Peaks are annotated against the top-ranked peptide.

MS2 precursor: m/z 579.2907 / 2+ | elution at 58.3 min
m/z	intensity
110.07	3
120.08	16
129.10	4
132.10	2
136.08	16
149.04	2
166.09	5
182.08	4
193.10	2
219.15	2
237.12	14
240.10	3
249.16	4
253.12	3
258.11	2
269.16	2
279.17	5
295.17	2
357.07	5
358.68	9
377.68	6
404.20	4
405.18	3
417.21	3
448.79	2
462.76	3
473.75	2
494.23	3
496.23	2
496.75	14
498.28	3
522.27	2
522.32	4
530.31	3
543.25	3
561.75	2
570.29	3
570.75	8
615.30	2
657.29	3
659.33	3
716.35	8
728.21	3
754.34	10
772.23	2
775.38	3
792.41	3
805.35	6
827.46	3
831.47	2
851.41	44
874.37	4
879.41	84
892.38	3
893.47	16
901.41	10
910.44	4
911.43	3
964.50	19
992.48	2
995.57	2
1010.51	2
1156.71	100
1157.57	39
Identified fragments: 166.09 -> y1 +F | 279.17 -> y2 +I | 792.41 -> y6 | 893.47 -> y7 +T | 522.27 -> b4 | 659.33 -> b5 +H | 716.35 -> b6 +G | 358.68 -> b6^2+ | 879.41 -> b7 +Y | 992.48 -> b8 +I | 496.75 -> b8^2+ | 775.38 -> y6-NH3 | 237.12 -> a2 | 851.41 -> a7 | 964.50 -> a8 | 570.29 -> prec-H2O^2+ | 1157.57 -> prec | 110.07 -> immonium H | 120.08 -> immonium F | 136.08 -> immonium Y
Proposed sequence: TYTRHGYIF
How sure: 99%
Modifications: none | Monoisotopic mass: 1156.5665 Da | Precursor error: +0.3 ppm | Explained intensity: 55% | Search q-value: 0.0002 | Protein match: Exosome complex component CSL4 (EXOSC1, Q9Y3B2) | Precursor neutral mass: 1156.567 Da | Order not fixed by the main ion series: T1-Y2
Probable second peptide in the scan: QEFPYKSEM, 2+, precursor 579.76. Ions: 258.11 -> b2 | 405.18 -> b3 | 494.23 -> y4 | 657.29 -> y5 | 754.34 -> y6 | 901.41 -> y7

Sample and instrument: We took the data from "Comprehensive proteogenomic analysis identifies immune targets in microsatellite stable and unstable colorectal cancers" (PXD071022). Organism of origin: Homo sapiens. Sample conditions: material: primary tumor tissue (large intestine); clinical group: colorectal adenocarcinoma; extract: HLA class I peptides (W6/32 immunoprecipitation). Proteolytic digestion was not part of the sample preparation. Which instrument? Orbitrap Ascend.